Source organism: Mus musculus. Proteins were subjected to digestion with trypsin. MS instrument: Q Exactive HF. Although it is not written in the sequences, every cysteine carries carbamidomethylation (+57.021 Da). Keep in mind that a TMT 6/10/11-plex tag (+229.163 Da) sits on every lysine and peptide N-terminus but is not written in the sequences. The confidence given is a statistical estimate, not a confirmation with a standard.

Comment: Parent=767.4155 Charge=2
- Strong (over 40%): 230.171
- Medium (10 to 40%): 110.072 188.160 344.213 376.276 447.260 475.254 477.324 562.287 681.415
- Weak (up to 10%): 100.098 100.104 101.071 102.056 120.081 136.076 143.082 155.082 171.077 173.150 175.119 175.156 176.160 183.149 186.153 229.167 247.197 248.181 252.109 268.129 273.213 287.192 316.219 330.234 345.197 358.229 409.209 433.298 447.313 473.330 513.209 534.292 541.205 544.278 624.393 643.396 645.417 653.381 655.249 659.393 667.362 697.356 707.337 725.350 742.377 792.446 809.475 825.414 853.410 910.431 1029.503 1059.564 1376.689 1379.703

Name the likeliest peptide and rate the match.
NMSYQGFTK (confident, 99%)

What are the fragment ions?
376.28 = y1 +K; 477.32 = y2 +T; 624.39 = y3 +F; 681.42 = y4 +G; 809.48 = y5 +Q; 1059.56 = y7 +SY; 344.21 = b1 +N; 475.25 = b2 +M; 562.29 = b3 +S; 725.35 = b4 +Y; 853.41 = b5 +Q; 910.43 = b6 +G; 792.45 = y5-NH3; 544.28 = b3-H2O; 707.34 = b4-H2O; 316.22 = a1; 447.26 = a2; 534.29 = a3; 697.36 = a4; 825.41 = a5; 101.07 = immonium Q; 120.08 = immonium F; 136.08 = immonium Y; 230.17 = cleaved tag

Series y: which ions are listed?
y1, y2, y3, y4, y5 and y7.

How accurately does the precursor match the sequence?
Since the calculated m/z is 767.4104, the error works out to +6.6 ppm.